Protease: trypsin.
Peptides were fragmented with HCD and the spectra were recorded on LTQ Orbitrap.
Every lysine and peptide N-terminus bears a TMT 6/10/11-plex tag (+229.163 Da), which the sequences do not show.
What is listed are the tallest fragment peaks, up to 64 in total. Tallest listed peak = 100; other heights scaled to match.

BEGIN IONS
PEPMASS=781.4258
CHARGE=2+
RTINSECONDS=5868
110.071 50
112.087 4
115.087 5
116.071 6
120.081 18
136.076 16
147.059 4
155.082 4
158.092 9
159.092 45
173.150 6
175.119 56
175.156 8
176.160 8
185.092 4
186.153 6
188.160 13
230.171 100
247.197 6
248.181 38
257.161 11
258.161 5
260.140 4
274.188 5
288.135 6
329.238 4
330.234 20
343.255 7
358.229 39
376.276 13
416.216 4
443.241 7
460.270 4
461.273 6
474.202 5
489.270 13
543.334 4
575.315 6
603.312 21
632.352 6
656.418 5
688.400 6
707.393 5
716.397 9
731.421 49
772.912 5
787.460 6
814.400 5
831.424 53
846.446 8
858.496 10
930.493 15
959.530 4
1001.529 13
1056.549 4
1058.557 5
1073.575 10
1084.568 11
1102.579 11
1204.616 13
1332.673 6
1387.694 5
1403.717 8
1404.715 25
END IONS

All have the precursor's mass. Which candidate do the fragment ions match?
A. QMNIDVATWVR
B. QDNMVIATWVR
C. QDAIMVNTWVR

Answer: A
Match counts for b and y ions: 17 for A, 9 for B and 7 for C.

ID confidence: 0.99
Marked peaks: 175.119 -> y1+; 274.188 -> y2+; 460.270 -> y3+; 632.352 -> y5+; 731.421 -> y6+; 846.446 -> y7+; 959.530 -> y8+; 1073.575 -> y9+; 1204.616 -> y10+; 358.229 -> b1+; 489.270 -> b2+; 603.312 -> b3+; 716.397 -> b4+; 831.424 -> b5+; 930.493 -> b6+; 1001.529 -> b7+; 1102.579 -> b8+; 158.092 -> y1-NH3+; 257.161 -> y2-NH3+; 443.241 -> y3-NH3+; 1056.549 -> y9-NH3+; 814.400 -> b5-NH3+; 1084.568 -> b8-H2O+; 330.234 -> a1+; 461.273 -> a2+; 575.315 -> a3+; 688.400 -> a4+; 772.912 -> precursor-NH3++; 260.140 -> internal TW-CO; 288.135 -> internal TW; 474.202 -> internal MNID; 112.087 -> R-NH3 immonium; 159.092 -> W immonium; 230.171 -> intact tag